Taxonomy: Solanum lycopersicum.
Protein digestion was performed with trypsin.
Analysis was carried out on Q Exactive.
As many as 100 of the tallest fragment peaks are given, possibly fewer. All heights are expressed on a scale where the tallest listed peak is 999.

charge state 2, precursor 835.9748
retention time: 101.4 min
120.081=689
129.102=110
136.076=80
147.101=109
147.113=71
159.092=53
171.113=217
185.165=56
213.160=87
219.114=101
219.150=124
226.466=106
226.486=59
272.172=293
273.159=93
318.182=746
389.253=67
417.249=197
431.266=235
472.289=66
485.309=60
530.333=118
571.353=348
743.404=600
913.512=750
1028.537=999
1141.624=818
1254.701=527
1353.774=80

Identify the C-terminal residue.
R, arginine.

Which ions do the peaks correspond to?
272.172 y2, 472.289 y4, 571.353 y5, 743.404 y7, 913.512 y9, 1028.537 y10, 1141.624 y11, 1254.701 y12, 1353.774 y13, 171.113 b2, 318.182 b3, 417.249 b4, 530.333 b5, 389.253 a4, 185.165 internal VL-CO, 213.160 internal VL, 219.114 internal AF, 431.266 internal AFVL, 120.081 Imm-F

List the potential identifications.
VAFVLIDGIGDVSLPR, near certain, 99%

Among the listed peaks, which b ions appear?
b2, b3, b4 and b5.